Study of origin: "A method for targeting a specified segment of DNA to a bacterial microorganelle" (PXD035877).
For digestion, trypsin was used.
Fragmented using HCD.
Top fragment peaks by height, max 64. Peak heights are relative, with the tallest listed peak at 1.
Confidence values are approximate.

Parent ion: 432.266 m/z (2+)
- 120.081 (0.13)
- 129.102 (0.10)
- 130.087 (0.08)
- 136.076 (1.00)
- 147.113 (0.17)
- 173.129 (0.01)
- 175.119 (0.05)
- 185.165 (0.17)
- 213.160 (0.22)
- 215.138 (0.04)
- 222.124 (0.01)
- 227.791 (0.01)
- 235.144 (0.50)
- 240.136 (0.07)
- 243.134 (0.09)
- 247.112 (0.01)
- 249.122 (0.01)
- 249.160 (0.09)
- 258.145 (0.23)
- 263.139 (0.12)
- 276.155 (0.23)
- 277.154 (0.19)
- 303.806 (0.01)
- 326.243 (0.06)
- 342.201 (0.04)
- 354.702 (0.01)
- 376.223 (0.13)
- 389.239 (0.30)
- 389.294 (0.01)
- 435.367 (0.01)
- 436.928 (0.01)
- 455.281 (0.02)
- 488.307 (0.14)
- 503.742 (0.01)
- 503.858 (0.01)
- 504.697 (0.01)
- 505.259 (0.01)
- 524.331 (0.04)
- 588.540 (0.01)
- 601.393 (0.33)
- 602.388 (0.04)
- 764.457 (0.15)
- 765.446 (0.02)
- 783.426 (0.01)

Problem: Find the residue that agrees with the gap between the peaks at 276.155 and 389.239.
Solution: Peak-to-peak difference 113.084; matches leucine or isoleucine (L/I), residue mass 113.084.

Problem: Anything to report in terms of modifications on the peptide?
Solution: No, none.

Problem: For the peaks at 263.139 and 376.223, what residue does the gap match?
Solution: The distance between the peaks is 113.084, which fits the residue mass of leucine or isoleucine (L/I), 113.084.

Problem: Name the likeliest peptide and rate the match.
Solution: VYLVIEK 99%

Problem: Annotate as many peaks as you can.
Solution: immonium Y at 136.076, a2 at 235.144, y5 at 601.393, y3 at 389.239, y2 at 276.155, y2-H2O at 258.145, internal-LV at 213.160, internal-YL at 277.154, internal-LV-CO at 185.165, y1 at 147.113, y6 at 764.457, y4 at 488.307, b3 at 376.223, b2 at 263.139, y1-H2O at 129.102, internal-IE at 243.134, internal-YL-CO at 249.160, y1-NH3 at 130.087, internal-LVI at 326.243, internal-IE-CO at 215.138, internal-VIE at 342.201

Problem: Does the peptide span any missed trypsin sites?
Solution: None present.

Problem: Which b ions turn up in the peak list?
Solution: b2 and b3.

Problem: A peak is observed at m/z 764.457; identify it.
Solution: m/z 764.457 is assigned as y6, that is, the last 6 residues (YLVIEK), charge 1+.

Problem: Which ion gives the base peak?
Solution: Ion: immonium Y. m/z: 136.076. Corresponds to the immonium ion of tyrosine.